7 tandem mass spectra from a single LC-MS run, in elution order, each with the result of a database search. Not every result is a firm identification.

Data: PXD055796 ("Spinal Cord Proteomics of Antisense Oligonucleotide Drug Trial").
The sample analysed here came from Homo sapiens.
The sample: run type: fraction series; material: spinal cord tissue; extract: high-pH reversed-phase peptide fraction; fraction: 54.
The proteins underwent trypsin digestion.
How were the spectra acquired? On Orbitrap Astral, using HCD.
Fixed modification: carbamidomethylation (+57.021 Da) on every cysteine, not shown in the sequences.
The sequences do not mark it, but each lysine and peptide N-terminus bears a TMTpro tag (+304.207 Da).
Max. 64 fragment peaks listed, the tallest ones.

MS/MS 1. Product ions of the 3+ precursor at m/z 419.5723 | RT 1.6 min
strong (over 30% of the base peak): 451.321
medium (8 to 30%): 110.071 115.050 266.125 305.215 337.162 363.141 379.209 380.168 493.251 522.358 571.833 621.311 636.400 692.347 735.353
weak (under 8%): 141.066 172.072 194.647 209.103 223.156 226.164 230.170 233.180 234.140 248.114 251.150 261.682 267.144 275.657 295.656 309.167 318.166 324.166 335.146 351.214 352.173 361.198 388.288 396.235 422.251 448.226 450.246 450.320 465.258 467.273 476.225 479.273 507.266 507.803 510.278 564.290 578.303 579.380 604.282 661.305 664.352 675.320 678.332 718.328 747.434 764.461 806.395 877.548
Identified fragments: whole tag = 305.22; y3-H2O = 361.20; y3 = 379.21; y5 = 507.27; y6 = 564.29; y7-NH3 = 604.28; y7 = 621.31; y8-NH3 = 675.32; y8 = 692.35; b6 = 747.43
Call: LSGAGGAGGFR as its M+3 isotope
Est. probability: 80%
Lower-ranked matches: something unlisted [20%]

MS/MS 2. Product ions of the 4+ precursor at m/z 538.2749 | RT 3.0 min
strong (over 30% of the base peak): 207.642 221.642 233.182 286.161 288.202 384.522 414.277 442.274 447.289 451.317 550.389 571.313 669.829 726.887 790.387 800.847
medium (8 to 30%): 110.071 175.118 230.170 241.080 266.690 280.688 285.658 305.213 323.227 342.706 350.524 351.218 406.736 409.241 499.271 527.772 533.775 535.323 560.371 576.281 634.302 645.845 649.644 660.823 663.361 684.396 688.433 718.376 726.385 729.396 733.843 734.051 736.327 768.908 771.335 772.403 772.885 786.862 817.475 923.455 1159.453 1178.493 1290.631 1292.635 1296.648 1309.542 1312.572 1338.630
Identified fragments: imm H = 110.07; b1++ = 221.64; b2++ = 286.16; whole tag = 305.21; b3++ = 342.71; b4++ = 406.74; a1 = 414.28; b1 = 442.27; y1 = 451.32; b6++ = 499.27; prec-H2O++++ = 533.78; y2 = 550.39; b2 = 571.31; y7++ = 634.30; b8++ = 660.82; y8++ = 669.83; b3 = 684.40; y9++ = 733.84; b9++ = 736.33; y10++ = 790.39; b10++ = 800.85; y8 = 1338.63
Call: HELQANCYEEVK and a sodium ion in place of a proton (+21.982 Da), position not fixed by the fragments
Est. probability: 90%

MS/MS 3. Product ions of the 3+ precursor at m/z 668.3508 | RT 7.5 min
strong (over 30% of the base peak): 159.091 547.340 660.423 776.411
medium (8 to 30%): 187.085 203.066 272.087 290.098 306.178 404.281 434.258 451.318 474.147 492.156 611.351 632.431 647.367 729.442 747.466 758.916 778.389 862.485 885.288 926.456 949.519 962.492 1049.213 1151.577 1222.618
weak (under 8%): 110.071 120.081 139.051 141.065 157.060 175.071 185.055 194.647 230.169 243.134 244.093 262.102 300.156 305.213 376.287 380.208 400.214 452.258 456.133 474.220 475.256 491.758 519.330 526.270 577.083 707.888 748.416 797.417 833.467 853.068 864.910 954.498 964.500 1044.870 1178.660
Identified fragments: imm W = 159.09; int LEG = 300.16; whole tag = 305.21; y2++ = 306.18; a1 = 376.29; b1 = 404.28; y1 = 451.32; y2 = 611.35; b3 = 647.37; a4 = 748.42; b4 = 776.41; y4 = 797.42; y5 = 926.46; b5 = 962.49
Call: VNEEWLEGECK as its M+2 isotope
Est. probability: 99%
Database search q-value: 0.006

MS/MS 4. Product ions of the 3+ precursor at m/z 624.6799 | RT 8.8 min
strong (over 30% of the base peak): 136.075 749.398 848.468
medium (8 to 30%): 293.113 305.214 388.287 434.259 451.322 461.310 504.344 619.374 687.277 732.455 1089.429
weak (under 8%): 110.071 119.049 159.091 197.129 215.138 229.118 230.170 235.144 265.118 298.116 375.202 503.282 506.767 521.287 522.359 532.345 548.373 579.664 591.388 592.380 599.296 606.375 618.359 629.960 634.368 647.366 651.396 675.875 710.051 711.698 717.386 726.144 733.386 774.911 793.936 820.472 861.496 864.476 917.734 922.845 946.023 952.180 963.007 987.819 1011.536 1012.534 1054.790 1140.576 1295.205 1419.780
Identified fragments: imm Y = 136.08; int LD = 229.12; int YE-CO = 265.12; int YE = 293.11; whole tag = 305.21; b1 = 434.26; y1 = 451.32; b2-H2O = 503.28; y2-H2O = 504.34; b2 = 521.29; y2 = 522.36; a3 = 606.38; y3 = 619.37; b3 = 634.37; y4 = 732.46; b4 = 749.40; a5 = 820.47; b5 = 848.47; y5 = 861.50; b6 = 1011.54; b6 iso1 = 1012.53; b7 = 1140.58
Call: ESLDVYELD(-18.01)AK
Est. probability: 90%
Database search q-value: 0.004

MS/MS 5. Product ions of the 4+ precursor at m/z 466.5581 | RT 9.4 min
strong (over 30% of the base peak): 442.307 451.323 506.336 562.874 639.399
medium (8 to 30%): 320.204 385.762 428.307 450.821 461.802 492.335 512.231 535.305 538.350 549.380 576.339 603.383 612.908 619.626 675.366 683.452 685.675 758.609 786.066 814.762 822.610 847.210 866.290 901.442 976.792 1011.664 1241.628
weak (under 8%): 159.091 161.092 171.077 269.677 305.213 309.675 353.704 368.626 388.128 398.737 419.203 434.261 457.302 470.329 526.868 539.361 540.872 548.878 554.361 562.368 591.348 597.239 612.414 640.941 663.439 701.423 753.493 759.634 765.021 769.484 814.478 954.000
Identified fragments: y2++ = 269.68; whole tag = 305.21; y3++ = 320.20; b4++ = 385.76; b5++ = 442.31; y1 = 451.32; prec-H2O++++ = 461.80; b6++ = 506.34; y2 = 538.35; b7-NH3++ = 554.36; b7++ = 562.87; b8++ = 612.41; y3 = 639.40; b4-NH3 = 753.49; b6 = 1011.66
Call: RPLVLQLVTSK as its M+1 isotope
Est. probability: 99%
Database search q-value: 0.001

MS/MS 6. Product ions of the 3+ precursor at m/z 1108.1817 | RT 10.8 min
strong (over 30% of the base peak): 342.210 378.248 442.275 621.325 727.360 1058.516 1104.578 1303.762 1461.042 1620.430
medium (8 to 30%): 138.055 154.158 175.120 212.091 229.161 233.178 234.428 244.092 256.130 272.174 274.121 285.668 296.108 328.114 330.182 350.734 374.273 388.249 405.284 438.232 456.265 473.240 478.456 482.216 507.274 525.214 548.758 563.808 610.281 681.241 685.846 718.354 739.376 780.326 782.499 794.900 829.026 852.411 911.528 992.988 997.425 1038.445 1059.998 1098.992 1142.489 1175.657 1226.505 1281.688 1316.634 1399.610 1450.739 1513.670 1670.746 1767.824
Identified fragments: y1 = 175.12; b2++ = 285.67; b3++ = 342.21; b1 = 442.28; b5++ = 456.27; y3 = 482.22; b7++ = 563.81; b8++ = 621.33; b9++ = 685.85; b10-H2O++ = 727.36; b4 = 782.50; b5 = 911.53; b15-H2O++ = 1060.00; y13-H2O = 1670.75
Call: HQLVENTDETYCIDNEALYDICFR
Est. probability: 80%
Lower-ranked matches: something unlisted [20%]

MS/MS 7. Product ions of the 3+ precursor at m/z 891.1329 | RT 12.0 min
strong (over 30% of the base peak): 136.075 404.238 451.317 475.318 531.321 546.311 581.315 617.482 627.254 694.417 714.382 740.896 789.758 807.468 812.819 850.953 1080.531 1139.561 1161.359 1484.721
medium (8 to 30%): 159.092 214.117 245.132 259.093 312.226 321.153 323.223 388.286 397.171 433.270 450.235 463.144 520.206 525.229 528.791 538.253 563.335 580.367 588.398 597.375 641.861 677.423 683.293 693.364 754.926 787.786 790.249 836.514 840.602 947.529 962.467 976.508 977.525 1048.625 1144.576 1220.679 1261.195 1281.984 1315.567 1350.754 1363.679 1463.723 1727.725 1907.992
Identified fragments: imm W = 159.09; b1 = 433.27; y1 = 451.32; y2-NH3 = 563.34; y2 = 580.37; y3 = 694.42; b4 = 807.47; b8 = 1220.68
Call: QQFVANVEEEEAWINEK
Est. probability: 70%
Lower-ranked matches: something unlisted [30%]